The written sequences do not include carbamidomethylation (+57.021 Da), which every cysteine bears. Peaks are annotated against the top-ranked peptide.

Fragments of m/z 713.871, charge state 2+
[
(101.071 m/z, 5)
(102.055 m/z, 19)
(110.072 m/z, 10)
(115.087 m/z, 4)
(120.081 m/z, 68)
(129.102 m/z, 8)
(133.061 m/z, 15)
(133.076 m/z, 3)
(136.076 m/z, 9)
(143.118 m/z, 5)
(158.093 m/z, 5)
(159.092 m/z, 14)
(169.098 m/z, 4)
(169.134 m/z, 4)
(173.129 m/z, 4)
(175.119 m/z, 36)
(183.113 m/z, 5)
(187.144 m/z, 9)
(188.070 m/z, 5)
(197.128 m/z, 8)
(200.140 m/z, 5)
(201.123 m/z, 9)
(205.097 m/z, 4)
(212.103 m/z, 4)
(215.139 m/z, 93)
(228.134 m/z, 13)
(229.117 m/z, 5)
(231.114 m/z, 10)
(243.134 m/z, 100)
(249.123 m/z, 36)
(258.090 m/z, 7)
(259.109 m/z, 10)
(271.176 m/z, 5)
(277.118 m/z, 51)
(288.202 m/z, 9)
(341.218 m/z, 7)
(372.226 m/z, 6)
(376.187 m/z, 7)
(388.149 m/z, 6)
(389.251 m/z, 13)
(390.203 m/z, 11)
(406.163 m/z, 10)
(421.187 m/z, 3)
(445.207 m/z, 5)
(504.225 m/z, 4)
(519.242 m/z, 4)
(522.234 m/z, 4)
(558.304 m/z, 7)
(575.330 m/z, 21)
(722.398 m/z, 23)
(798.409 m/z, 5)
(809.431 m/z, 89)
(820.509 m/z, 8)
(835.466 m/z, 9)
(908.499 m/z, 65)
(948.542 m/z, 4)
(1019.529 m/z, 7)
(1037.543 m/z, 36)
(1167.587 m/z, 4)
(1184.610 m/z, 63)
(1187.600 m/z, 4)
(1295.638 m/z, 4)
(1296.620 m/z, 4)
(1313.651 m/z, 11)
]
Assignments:
- 175.12: y1 +R
- 288.20: y2 +L
- 389.25: y3 +T
- 575.33: y4 +W
- 722.40: y5 +F
- 809.43: y6 +S
- 908.50: y7 +V
- 1037.54: y8 +E
- 1184.61: y9 +F
- 1313.65: y10 +E
- 243.13: b2 +IE
- 390.20: b3 +F
- 519.24: b4 +E
- 158.09: y1-NH3
- 271.18: y2-NH3
- 372.23: y3-NH3
- 558.30: y4-NH3
- 1019.53: y8-H2O
- 1167.59: y9-NH3
- 1295.64: y10-H2O
- 1296.62: y10-NH3
- 215.14: a2
- 201.12: internal EV-CO
- 229.12: internal EV
- 249.12: internal EF-CO
- 259.11: internal EF-H2O
- 277.12: internal EF
- 376.19: internal FEV
- 388.15: internal EFE-H2O
- 406.16: internal EFE
- 421.19: internal SFW
- 522.23: internal SFWT
- 102.06: immonium E
- 120.08: immonium F
- 159.09: immonium W
Peptide call: IEFEVSFWTLR, probability 99%
PTMs: none | Cleavages seen: 10 of 10

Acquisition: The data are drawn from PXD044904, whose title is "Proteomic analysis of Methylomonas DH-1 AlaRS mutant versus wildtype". Organism(s): Methylomonas sp. The study asks why a single-point mutation (L219M) in alanyl-tRNA synthetase raises lactate tolerance in the methanotroph Methylomonas sp. DH-1. Whole-cell proteomes of strains carrying wild-type AlaRS or AlaRS L219M were compared under normal growth and lactate stress. Sample conditions: strain: DH-1; material: cells; medium: nitrate mineral salts medium with 20% methane. Digestion of the proteins employed trypsin. The instrument was Q Exactive Plus, and the fragmentation method was HCD.